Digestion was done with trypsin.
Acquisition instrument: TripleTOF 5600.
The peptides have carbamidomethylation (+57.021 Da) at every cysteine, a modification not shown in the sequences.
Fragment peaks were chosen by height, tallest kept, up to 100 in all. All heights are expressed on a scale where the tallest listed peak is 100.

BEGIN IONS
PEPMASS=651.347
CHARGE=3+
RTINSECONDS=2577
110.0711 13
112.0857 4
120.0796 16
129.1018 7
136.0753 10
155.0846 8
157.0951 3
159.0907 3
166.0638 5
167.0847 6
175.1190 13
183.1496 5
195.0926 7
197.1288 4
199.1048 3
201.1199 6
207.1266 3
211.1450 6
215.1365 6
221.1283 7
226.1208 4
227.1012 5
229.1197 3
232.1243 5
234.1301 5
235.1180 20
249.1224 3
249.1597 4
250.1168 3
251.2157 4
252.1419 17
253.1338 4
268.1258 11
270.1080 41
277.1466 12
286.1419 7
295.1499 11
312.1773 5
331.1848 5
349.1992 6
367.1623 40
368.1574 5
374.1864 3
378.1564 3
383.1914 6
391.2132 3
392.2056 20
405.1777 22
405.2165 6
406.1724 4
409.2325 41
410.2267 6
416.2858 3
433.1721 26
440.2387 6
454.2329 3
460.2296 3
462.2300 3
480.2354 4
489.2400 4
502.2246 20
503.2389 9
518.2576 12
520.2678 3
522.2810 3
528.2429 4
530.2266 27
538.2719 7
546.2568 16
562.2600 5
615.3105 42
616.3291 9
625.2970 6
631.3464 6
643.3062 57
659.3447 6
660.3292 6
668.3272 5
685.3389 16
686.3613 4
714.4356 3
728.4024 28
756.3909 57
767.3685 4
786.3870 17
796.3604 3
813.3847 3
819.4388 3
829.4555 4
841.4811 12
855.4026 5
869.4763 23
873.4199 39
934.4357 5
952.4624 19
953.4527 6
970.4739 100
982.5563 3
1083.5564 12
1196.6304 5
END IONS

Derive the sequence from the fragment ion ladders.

Precursor (3+) at m/z 651.347: neutral mass 1951.019 Da.

With water plus a proton (19.018) as the starting point, the y ladder from the C-terminus reads:
y1 175.1190: +156.1012 = R
y2 312.1773: +137.0583 = H
y3 409.2325: +97.0552 = P
y4 538.2719: +129.0394 = E
y5 685.3389: +147.0670 = F
y6 786.3870: +101.0481 = T
y7 873.4199: +87.0329 = S
y8 970.4739: +97.0540 = P
y9 1083.5564: +113.0825 = L/I
y10 1196.6304: +113.0740 = L/I
MH+ minus the last y ion: 755.40 = a gap, not read here

The b-ion series, read from the N-terminus, with a start of 1.007 (one proton):
b2 211.1450: +210.1377 = a gap that fits L/I + P (order open)
b(n) 643.3062: +432.1612 = a gap, not read here
b(n) 756.3909: +113.0847 = L/I
b(n) 869.4763: +113.0854 = L/I
b(n) 982.5563: +113.0800 = L/I

Sequence with mass gaps: [210.1377 Da][432.1612 Da]LLLPSTFEPHR. Each L may be isoleucine.

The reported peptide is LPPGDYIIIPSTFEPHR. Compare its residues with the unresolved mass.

210.1377: LP, 210.137 by calculation
432.1612: PGDY, 432.164 by calculation
The whole peptide comes to 1951.020 Da, against 1951.019 measured.

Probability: 98%
Ion assignments: {"110.07": "imm. H", "112.09": "imm. R-NH3", "120.08": "imm. F", "136.08": "imm. Y", "175.12": "y1", "183.15": "a2", "211.15": "b2", "221.13": "internal TF-CO", "227.10": "internal EP", "235.12": "internal PH", "249.12": "internal TF", "270.11": "internal PGD", "286.14": "internal PST", "295.15": "y2-NH3", "312.18": "y2", "367.16": "internal PPGD", "392.21": "y3-NH3", "409.23": "y3", "433.17": "internal PGDY", "462.23": "b5-H2O", "520.27": "y4-H2O", "530.23": "internal PPGDY", "538.27": "y4", "546.26": "internal PGDYI", "615.31": "a6", "625.30": "b6-H2O", "643.31": "b6", "685.34": "y5", "756.39": "b7", "786.39": "y6", "841.48": "a8", "855.40": "y7-H2O", "869.48": "b8", "873.42": "y7", "952.46": "y8-H2O", "953.45": "y8-NH3", "970.47": "y8", "982.56": "b9", "1083.56": "y9", "1196.63": "y10"}